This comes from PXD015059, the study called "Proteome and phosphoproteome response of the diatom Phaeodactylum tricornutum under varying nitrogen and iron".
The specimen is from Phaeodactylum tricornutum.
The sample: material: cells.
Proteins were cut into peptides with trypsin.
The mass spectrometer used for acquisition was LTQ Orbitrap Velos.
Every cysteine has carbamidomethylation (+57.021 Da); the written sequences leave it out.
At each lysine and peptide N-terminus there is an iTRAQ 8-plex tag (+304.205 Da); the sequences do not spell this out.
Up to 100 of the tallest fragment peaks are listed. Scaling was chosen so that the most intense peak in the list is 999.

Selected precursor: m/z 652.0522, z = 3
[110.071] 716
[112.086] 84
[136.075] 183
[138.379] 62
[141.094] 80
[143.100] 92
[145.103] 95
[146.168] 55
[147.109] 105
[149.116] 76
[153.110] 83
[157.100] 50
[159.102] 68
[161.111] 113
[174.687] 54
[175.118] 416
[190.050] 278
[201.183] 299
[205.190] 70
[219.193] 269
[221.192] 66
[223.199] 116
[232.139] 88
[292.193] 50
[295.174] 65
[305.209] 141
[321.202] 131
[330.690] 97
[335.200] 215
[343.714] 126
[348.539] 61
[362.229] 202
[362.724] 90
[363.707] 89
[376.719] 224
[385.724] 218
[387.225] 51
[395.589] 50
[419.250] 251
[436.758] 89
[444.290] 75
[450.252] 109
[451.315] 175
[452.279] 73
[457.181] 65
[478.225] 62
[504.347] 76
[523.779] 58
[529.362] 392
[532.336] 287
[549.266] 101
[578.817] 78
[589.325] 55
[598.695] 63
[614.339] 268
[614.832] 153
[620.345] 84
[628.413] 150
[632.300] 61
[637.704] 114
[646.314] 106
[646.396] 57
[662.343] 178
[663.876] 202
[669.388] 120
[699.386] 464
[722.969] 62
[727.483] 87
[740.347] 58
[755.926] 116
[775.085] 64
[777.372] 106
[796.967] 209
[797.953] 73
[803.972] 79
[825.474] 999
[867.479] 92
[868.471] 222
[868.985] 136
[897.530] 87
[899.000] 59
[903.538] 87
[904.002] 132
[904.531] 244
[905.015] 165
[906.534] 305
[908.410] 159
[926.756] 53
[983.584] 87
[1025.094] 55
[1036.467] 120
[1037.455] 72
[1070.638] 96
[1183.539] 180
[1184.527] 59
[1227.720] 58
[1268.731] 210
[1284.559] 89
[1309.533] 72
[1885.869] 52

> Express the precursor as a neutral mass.
It comes to 1953.135 Da, via (m/z − 1.00728) × 3.

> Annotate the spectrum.
Imm-R-NH3 112.086; y1 175.118; y2 232.139; cleaved tag 305.209; b4-NH3 2+ 335.200; b4 2+ 343.714; b1 362.229; y4 444.290; b10 2+ 578.817; b11 2+ 614.339; y6 628.413; b12 2+ 663.876; b4-NH3 669.388; b13 2+ 699.386; y7 727.483; b14 2+ 755.926; y17 2+ 796.967; b15-NH3 2+ 803.972; b6-NH3 867.479; y11 983.584; y12 1070.638; y14 1268.731

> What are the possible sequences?
GPARPTSGAGAVAILVGR 99%

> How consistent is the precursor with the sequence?
Error -4.0 ppm vs. calculated m/z 652.0548.